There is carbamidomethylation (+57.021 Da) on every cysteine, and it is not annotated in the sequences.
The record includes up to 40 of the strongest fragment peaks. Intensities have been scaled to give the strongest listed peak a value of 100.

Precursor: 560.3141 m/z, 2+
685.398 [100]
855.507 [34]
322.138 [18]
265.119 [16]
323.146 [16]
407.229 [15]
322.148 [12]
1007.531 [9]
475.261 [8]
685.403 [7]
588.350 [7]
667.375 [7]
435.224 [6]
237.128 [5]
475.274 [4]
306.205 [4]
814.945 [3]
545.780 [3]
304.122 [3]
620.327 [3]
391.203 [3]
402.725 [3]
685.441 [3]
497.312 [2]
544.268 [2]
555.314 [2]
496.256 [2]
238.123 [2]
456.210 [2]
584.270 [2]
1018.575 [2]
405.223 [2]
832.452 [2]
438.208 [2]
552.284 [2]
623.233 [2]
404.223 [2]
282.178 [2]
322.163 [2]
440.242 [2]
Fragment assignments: y4+ at 404.223, y5+ +A at 475.261, y6+ +I at 588.350, y7+ +P at 685.398, y9+ +GL at 855.507, y10+ +Y at 1018.575, b2+ +TY at 265.119, b3+ +G at 322.138, b4+ +L at 435.224, a2+ at 237.128, a4+ at 407.229
Candidate peptides:
* TYGLPIAASAR: 99%
Modifications: none
Molecular formula: C50H82N14O15
Share of listed intensity explained: 66%
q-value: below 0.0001
Taxon: Brucella abortus
Residues the ladder does not order: A8-R11

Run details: The sample was taken from Brucella abortus. The study characterises Mpc, a lipid transport complex with homology to the Mla and Pqi systems, in Brucella abortus, looking at its roles in envelope stress tolerance, macrophage survival and outer membrane vesicle lipid composition. This proteomics dataset is a Strep-tag pull-down of MpcA from a strain carrying chromosomal MpcA-StrepTag, used to identify its interaction partners. The sample: material: cell lysate; extract: Strep-tag affinity pull-down of MpcA (MagStrep XT beads). Protein digestion was performed with trypsin. Measurements were performed with timsTOF Pro as the instrument.